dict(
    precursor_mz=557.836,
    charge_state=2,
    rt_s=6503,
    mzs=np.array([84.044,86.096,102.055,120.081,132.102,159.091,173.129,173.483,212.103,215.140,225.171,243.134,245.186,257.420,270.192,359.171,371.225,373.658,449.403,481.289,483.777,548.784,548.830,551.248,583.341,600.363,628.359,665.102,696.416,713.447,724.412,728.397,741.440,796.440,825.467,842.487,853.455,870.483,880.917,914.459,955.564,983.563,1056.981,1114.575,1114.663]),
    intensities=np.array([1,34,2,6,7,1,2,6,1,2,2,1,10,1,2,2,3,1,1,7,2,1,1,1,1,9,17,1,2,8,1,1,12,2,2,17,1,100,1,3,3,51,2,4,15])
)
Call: RLPNFLELI
Confidence: confident, 99%
PTMs: none
Backbone bonds with an ion: 6 of 8
Order taken from the database: R1-L2, P3-N4
Marked peaks: {"84.044": "imm E-H2O", "86.096": "imm L/I", "102.055": "imm E", "120.081": "imm F", "132.102": "y1+", "212.103": "PN internal", "215.140": "LE-CO internal", "243.134": "LE internal", "245.186": "y2+", "270.192": "b2+", "359.171": "PNF internal", "371.225": "b6++", "481.289": "b4+", "483.777": "b8-NH3++", "548.830": "precursor-H2O++", "600.363": "a5+", "628.359": "b5+", "713.447": "a6+", "724.412": "b6-NH3+", "741.440": "b6+", "842.487": "a7+", "853.455": "b7-NH3+", "870.483": "b7+", "983.563": "b8+", "1114.663": "precursor+"}

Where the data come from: Organism(s): Homo sapiens. These peptides were analyzed without prior protease digestion. Instrument = Orbitrap Fusion.